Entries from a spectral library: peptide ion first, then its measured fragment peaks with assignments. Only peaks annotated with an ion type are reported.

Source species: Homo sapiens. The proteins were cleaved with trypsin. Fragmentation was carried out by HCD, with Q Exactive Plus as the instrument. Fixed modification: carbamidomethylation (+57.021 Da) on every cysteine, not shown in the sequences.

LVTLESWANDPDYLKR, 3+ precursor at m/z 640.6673
picco 185.164 int. 100 = a2
picco 791.439 int. 68 = y6
picco 213.159 int. 58 = b2
picco 187.144 int. 31 = internal-TL-CO
picco 1091.543 int. 27 = y9
picco 1020.508 int. 21 = y8
picco 215.138 int. 19 = internal-TL
picco 854.413 int. 15 = y14^2
picco 159.091 int. 15 = W immonium
picco 396.223 int. 14 = y6^2
picco 175.119 int. 13 = y1
picco 906.465 int. 12 = y7
picco 747.355 int. 12 = y12^2
picco 579.361 int. 12 = y4
picco 682.828 int. 9 = y11^2
picco 296.197 int. 9 = b3-H2O
picco 1364.661 int. 8 = y11
picco 274.118 int. 7 = internal-SW
picco 1277.625 int. 7 = y10
picco 738.347 int. 7 = y12-H2O^2
picco 314.206 int. 7 = b3
picco 344.181 int. 6 = internal-TLE
picco 546.278 int. 5 = y9^2
picco 243.133 int. 5 = internal-LE
picco 246.123 int. 5 = internal-SW-CO
picco 694.384 int. 5 = y5
picco 903.949 int. 4 = y15^2
picco 201.123 int. 3 = internal-VT
picco 136.075 int. 3 = Y immonium
Posterior probability: 0.99

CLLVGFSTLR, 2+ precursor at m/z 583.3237
picco 246.126 int. 100 = a2
picco 892.522 int. 82 = y8
picco 680.370 int. 80 = y6
picco 86.097 int. 74 = L/I immonium
picco 274.121 int. 64 = b2
picco 779.438 int. 61 = y7
picco 387.205 int. 48 = b3
picco 120.081 int. 25 = F immonium
picco 175.118 int. 15 = y1
picco 623.346 int. 12 = y5
Posterior probability: 0.99

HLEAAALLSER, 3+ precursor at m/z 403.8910
picco 86.097 int. 100 = L/I immonium
picco 391.193 int. 31 = y3
picco 504.278 int. 28 = y4
picco 593.302 int. 27 = b6
picco 110.071 int. 20 = H immonium
picco 175.119 int. 19 = y1
picco 522.268 int. 15 = b5
picco 199.180 int. 14 = internal-LL-CO
picco 251.150 int. 10 = b2
picco 617.360 int. 8 = y5
picco 451.232 int. 7 = b4
picco 227.175 int. 7 = internal-LL
Posterior probability: 0.99